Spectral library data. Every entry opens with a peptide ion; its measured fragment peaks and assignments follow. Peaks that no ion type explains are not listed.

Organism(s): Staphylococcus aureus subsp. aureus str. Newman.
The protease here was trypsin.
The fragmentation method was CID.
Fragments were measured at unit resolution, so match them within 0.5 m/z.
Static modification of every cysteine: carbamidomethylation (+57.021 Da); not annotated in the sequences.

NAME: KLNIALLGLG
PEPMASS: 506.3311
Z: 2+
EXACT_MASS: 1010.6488
|m/z|intensité|attribution|
|-----|-----|-----|
|171.17|4|y2-H2O|
|189.09|3|y2|
|246.13|10|y3|
|356.33|2|b3|
|359.17|17|y4|
|360.21|4|y4 M+1|
|412.25|21|b8^2+|
|468.85|100|b9^2+|
|472.29|6|y5|
|497.28|14|precursor-H2O^2+|
|540.38|7|b5|
|543.37|10|y6|
|653.44|21|b6|
|766.55|39|b7|
|823.54|61|b8|
Match confidence: confident